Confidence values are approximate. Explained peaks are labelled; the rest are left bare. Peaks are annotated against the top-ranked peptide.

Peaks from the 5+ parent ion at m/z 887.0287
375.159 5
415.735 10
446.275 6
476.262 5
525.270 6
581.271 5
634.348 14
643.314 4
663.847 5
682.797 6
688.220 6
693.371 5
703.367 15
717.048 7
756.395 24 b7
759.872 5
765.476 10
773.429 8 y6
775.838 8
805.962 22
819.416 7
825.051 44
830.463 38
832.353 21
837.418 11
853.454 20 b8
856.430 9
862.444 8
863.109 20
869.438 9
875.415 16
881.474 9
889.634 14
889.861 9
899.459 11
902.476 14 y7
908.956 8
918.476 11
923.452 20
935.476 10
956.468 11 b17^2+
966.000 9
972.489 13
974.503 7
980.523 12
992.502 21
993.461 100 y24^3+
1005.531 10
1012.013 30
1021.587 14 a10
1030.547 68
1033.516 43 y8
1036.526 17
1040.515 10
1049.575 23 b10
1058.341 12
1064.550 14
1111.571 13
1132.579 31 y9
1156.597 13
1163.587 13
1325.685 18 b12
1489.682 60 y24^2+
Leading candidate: LVNSREGPPVFEQPEMTYEKLM[Oxidation]EYGNMLVMEQENVKR (0.45); LVNSREGPPVFEQPEMTYEKLMEYGNM[Oxidation]LVMEQENVKR (0.35); LVNSREGPPVFEQPEM[Oxidation]TYEKLMEYGNMLVMEQENVKR (0.05)

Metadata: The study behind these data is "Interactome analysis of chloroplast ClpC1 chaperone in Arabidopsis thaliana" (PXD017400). Taxonomy: Arabidopsis thaliana. Sample details: material: rosette leaf, StrepTactin affinity eluate. The digesting enzyme was trypsin. Tandem mass spectra were obtained on Q Exactive.